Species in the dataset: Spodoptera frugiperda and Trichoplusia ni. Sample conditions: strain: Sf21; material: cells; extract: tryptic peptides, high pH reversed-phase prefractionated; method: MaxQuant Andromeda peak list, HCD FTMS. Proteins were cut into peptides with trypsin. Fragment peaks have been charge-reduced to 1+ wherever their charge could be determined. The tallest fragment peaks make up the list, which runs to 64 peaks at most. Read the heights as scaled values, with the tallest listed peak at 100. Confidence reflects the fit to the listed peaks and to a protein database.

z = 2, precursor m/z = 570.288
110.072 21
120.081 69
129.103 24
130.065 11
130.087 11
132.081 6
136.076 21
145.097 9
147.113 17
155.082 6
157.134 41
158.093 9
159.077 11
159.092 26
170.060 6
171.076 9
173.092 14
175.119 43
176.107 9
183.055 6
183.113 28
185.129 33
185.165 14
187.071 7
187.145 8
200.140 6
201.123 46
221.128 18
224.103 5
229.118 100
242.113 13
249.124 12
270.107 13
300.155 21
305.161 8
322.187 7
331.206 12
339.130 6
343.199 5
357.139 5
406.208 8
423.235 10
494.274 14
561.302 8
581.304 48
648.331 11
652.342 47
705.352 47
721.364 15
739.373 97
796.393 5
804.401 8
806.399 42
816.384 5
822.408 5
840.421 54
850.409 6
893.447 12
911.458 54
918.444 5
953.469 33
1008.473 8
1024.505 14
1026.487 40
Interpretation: LDATSASATFR (very high, 99%)
Mods: none
Molecular formula: C48H78N14O18
Calculated mass: 1138.5619 Da
Bond coverage: 10 of 10
Fragment annotation: 120.081 is immonium F; 145.097 is internal AT-CO; 155.082 is internal AT-H2O; 158.093 is y1-NH3; 159.077 is internal SA; 173.092 is internal AT; 175.119 is y1; 187.071 is internal DA; 201.123 is a2; 221.128 is internal TF-CO; 229.118 is b2; 249.124 is internal TF; 300.155 is b3; 305.161 is y2-NH3; 322.187 is y2; 406.208 is y3-NH3; 423.235 is y3; 494.274 is y4; 581.304 is y5; 652.342 is y6; 721.364 is y7-H2O; 739.373 is y7; 822.408 is y8-H2O; 840.421 is y8; 893.447 is y9-H2O; 911.458 is y9; 1008.473 is y10-H2O; 1026.487 is y10